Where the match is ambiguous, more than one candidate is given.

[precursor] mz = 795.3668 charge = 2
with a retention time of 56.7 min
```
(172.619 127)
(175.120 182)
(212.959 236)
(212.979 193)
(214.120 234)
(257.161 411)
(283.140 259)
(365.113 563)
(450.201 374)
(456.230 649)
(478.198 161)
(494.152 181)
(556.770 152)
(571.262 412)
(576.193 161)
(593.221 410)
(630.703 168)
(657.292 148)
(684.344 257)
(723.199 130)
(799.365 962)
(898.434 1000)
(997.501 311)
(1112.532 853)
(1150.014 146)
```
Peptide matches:
1. VNC[+47.9847]IDVVDLDGSHR (90%)
Modifications: trioxidation on C3 | Calculated monoisotopic mass: 1588.7151 Da | Precursor error: +2.5 ppm | Matched intensity: 79% | Bond coverage: 10 of 13 | Species: Bos taurus | Order not shown by the fragments: V1-N2, G11-H13
Peak annotations: y1 = 175.120; b2 = 214.120; b3 = 365.113; a4 = 450.201; y4 = 456.230; b4 = 478.198; internal NC[+47.9847]ID = 494.152; y10++ = 556.770; y5 = 571.262; b5-NH3 = 576.193; b5 = 593.221; y6 = 684.344; y7 = 799.365; y8 = 898.434; y9 = 997.501; y10 = 1112.532

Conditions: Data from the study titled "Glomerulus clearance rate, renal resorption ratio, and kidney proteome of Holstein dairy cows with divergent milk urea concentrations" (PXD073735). Sample: Bos taurus. The sample: strain: German Holstein; material: kidney cortex and medulla; medium: total mixed ration, 15% crude protein. Digestion protease: trypsin. The measurements were made on Q Exactive HF.